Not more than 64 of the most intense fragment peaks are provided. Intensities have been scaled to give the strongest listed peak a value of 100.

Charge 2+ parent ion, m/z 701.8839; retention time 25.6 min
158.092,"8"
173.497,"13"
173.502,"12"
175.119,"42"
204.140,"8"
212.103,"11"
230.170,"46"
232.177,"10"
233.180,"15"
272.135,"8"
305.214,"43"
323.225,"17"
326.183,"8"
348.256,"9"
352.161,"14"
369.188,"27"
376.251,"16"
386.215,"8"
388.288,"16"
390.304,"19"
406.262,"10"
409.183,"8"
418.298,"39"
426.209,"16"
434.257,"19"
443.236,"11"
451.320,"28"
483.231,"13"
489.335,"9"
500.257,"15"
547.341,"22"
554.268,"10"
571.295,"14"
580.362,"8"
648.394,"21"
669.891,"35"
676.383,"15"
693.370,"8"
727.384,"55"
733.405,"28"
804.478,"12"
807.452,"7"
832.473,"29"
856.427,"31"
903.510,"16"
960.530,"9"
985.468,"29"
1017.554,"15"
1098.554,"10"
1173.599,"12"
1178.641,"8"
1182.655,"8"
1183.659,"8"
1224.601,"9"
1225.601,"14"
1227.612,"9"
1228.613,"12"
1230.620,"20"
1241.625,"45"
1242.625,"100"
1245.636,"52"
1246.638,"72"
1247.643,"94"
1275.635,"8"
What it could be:
* [TMTpro]-LEEGVAGGPNR	99%
Formula: C53[13C]7H100N16[15N]2O20
Theoretical neutral mass: 1401.7537 Da
Explained intensity: 42%
Bond coverage: 9 of 10
From protein: Ribosome quality control complex subunit TCF25 (Tcf25, A0A8I6ASZ5)
Stretches of unproven order: P9-N10
Identified fragments:
ion	m/z
y1-NH3	158.092
y1	175.119
internal GGP	212.103
y2-NH3	272.135
whole tag	305.214
y3-NH3	369.188
y3	386.215
a1	390.304
b1	418.298
y4-NH3	426.209
y4	443.236
y5-NH3	483.231
y5	500.257
b2	547.341
y6-NH3	554.268
y6	571.295
a3	648.394
b3	676.383
prec-NH3^2	693.370
y8	727.384
b4	733.405
a5	804.478
b5	832.473
y9	856.427
b6	903.510
b7	960.530
y10	985.468
b8	1017.554

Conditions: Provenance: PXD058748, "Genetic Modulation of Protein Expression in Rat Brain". The sample material stems from Rattus norvegicus. Sample conditions: material: whole brain. The enzyme used for digestion was trypsin. Setup: Orbitrap Fusion, HCD.